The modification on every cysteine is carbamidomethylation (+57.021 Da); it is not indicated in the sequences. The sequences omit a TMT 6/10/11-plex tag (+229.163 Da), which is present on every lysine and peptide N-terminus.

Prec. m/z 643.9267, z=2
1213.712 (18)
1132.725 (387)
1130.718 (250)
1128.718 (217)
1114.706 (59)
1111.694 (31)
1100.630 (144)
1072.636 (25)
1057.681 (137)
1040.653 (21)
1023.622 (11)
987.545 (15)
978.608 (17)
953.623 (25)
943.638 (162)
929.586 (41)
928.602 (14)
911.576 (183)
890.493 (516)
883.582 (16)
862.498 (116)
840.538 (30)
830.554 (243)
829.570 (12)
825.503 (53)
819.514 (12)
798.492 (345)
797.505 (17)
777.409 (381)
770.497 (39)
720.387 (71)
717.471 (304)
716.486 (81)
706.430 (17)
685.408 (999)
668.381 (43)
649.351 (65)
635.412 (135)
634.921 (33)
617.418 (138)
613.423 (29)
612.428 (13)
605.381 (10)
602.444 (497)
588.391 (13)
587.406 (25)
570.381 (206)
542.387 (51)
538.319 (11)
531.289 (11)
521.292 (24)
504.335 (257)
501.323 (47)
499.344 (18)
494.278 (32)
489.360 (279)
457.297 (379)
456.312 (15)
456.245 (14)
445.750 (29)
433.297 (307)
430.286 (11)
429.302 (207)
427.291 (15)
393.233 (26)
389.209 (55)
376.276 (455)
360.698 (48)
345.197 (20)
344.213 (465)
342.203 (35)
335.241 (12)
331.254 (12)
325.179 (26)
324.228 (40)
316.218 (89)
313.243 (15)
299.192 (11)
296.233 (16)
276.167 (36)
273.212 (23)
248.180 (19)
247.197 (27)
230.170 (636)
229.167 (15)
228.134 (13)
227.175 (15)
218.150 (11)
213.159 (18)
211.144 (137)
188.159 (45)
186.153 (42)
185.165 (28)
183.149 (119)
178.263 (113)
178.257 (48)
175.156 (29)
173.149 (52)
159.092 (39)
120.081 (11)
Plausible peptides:
- NILDLLK - 65%
- NLLDILK - 30%
The sequence fits with Ile and with Leu.
Observed mass: 1285.839 Da
Matched peaks for the first candidate: [(685.408, "b(4)"), (230.170, "tag ion"), (602.444, "y(3)"), (344.213, "b(1)"), (376.276, "y(1)"), (457.297, "b(2)"), (798.492, "b(5)"), (717.471, "y(4)"), (489.360, "y(2)"), (830.554, "y(5)"), (429.302, "a(2)"), (570.381, "b(3)"), (911.576, "b(6)"), (943.638, "y(6)"), (635.412, "p-NH3^2"), (316.218, "a(1)"), (542.387, "a(3)"), (668.381, "b(4)-NH3"), (770.497, "a(5)"), (342.203, "int. ILD"), (634.921, "p-H2O^2"), (883.582, "a(6)"), (227.175, "int. IL")]
Further peaks fit a co-eluting peptide: YQQAGLPLIVLAGK/3 at m/z 643.74, with y(2) 433.297, y(3) 504.335, b(2) 521.292, y(4) 617.418, b(3) 649.351, y(5) 716.486, b(4) 720.387, b(5) 777.409, y(6) 829.570, b(6) 890.493, b(7) 987.545, b(8) 1100.630, b(9) 1213.712

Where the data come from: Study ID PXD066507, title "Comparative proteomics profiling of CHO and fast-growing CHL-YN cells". The sample under study is from Cricetulus griseus. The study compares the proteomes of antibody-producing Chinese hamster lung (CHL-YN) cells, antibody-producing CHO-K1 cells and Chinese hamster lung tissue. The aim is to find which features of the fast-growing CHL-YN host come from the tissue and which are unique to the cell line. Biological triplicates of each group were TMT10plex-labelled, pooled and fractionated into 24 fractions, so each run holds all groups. The sample: tmt channels: CHO-K1-IgG cells, CHL-YN-IgG cells, lung tissue (triplicates); fraction: 23. The proteins underwent trypsin digestion. Mass spectrometer: Orbitrap Fusion Lumos. Fragmentation method: HCD.